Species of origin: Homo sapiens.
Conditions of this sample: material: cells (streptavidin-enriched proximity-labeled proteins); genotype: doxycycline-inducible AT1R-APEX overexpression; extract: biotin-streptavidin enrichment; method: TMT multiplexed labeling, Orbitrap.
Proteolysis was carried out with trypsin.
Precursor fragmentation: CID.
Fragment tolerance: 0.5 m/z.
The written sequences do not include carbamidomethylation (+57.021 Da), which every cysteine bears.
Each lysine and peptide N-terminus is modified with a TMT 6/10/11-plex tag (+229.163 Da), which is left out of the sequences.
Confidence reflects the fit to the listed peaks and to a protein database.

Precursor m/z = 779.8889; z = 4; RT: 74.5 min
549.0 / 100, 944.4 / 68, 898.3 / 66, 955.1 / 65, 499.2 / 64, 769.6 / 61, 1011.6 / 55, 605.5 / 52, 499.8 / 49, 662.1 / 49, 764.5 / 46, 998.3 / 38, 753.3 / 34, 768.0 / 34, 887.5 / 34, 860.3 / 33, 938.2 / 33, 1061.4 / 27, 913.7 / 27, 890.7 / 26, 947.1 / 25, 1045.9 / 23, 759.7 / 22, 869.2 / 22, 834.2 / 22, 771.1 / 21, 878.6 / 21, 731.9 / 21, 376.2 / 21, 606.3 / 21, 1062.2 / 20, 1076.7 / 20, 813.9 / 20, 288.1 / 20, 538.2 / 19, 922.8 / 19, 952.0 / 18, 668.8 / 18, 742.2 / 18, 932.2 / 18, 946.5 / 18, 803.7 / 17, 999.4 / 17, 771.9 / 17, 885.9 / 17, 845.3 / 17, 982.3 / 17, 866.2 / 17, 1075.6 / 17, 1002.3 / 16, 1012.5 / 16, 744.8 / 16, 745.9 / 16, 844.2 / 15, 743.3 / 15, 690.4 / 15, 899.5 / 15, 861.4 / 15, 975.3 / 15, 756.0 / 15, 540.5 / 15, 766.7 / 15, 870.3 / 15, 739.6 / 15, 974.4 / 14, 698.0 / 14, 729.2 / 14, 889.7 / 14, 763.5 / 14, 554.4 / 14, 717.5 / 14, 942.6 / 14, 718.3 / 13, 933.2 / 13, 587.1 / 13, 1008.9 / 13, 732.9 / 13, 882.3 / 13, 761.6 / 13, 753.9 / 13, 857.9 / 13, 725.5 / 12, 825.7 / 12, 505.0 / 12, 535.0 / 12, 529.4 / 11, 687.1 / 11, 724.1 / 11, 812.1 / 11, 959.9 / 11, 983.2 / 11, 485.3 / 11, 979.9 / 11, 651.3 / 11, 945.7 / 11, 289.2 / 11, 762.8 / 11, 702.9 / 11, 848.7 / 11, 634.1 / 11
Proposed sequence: VEESGEHVILGTGELYLDCVM(+15.99)HDLR - confident, 98%
Modified residues: oxidation on M21
Chemical formula: C131[13C]4H215N34[15N]O45S2
Calculated mass: 3115.5157 Da
Explained intensity: 28%
Protein match: 116 kDa U5 small nuclear ribonucleoprotein component (EFTUD2, Q15029)
Position in protein: 621-645
Taxon: Homo sapiens
Measured neutral mass: 3115.526 Da
Ion assignments: y2+ (288.1) | b7++ (499.2) | b8++ (549.0) | b9++ (605.5) | b10++ (662.1) | y19+++ (753.3) | b13++ (769.6) | b14++ (834.2) | b6+ (860.3) | b6+ M+1 (861.4) | y23+++ (887.5) | b15++ (890.7) | y15++ (898.3) | y7+ (946.5) | y8+ (1061.4)